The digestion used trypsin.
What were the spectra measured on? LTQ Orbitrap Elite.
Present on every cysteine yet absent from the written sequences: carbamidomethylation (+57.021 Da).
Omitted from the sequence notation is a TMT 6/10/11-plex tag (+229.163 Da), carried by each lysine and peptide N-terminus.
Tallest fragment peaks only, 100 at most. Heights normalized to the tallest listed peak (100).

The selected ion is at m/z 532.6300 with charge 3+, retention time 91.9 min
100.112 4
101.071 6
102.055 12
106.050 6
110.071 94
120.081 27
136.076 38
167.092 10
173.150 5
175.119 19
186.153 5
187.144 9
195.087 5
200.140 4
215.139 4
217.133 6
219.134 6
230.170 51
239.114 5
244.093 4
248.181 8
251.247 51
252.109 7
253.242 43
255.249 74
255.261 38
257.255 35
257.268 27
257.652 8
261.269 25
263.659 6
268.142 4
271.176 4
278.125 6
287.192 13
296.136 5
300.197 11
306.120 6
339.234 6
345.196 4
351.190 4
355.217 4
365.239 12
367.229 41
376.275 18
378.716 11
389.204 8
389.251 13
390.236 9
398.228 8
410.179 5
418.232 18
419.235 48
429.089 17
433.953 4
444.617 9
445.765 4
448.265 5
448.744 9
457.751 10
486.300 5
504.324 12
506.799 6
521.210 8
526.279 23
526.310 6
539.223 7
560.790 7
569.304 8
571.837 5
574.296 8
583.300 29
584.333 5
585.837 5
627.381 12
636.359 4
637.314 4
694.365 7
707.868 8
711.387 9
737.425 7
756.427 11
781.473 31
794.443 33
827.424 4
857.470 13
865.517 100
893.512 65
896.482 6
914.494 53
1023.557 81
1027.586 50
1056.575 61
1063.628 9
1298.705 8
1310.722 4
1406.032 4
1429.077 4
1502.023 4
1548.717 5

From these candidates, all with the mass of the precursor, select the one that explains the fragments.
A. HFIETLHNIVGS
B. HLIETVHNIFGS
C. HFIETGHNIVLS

Select C (HFIETGHNIVLS). b and y ions matched: 7 for A, 2 for B and 12 for C.

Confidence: secure, 99%
Peak annotations:
106.050	y1
219.134	y2
367.229	b1
257.652	b2++
627.381	b3
756.427	b4
378.716	b4++
857.470	b5
914.494	b6
457.751	b6++
526.279	b7++
583.300	b8++
896.482	b6-H2O
448.744	b6-H2O++
574.296	b8-H2O++
339.234	a1
486.300	a2
278.125	internal TGH-H2O
296.136	internal TGH
410.179	internal TGHN
102.055	Imm-E
110.071	Imm-H
120.081	Imm-F
230.170	tag ion